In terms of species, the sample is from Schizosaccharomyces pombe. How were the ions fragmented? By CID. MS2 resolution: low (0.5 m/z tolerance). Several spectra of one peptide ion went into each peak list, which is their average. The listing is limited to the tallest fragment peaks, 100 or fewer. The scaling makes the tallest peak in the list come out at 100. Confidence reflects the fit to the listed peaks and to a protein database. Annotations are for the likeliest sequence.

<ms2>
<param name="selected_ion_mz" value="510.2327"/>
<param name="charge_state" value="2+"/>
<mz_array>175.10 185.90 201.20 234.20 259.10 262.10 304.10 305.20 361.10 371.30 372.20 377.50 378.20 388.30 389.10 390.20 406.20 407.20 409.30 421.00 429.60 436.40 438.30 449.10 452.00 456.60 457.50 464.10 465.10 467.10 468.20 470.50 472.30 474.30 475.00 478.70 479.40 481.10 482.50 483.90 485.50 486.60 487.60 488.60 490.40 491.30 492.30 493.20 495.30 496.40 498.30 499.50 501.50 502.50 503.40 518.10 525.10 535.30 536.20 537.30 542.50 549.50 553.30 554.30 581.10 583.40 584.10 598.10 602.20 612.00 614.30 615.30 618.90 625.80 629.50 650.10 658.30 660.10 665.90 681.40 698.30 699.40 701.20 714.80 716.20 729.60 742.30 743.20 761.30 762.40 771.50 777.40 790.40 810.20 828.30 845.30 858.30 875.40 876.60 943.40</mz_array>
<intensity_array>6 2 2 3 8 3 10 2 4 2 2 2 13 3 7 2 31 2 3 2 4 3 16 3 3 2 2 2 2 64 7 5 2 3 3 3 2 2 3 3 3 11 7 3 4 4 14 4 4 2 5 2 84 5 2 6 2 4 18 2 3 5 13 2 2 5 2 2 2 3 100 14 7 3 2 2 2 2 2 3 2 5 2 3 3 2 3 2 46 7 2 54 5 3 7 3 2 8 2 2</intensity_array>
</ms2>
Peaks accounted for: 175.10 is y1, 259.10 is b3, 304.10 is y2, 378.20 is a4, 389.10 is b4-17, 390.20 is b4-17 13C, 406.20 is b4, 407.20 is b4 13C, 438.30 is y6^2+, 467.10 is y3, 468.20 is y3 13C, 501.50 is p-18^2+, 535.30 is b5-18, 536.20 is b5-17, 537.30 is b5-17 13C, 553.30 is b5, 554.30 is b5 13C, 614.30 is y4, 615.30 is y4 13C, 698.30 is b6-18, 716.20 is b6, 761.30 is y5, 762.40 is y5 13C, 828.30 is b7-17, 845.30 is b7, 875.40 is y6, 876.60 is y6 13C
Suggested sequence: SGNFFYER
Reliability: secure
Mods: none
Formula: C47H62N12O14
Monoisotopic mass: 1018.4508 Da
Matched intensity: 63%
From protein: O-glycoside alpha-1,2-mannosyltransferase omh1 (omh1, O60160)
Order taken from the database: S1-G2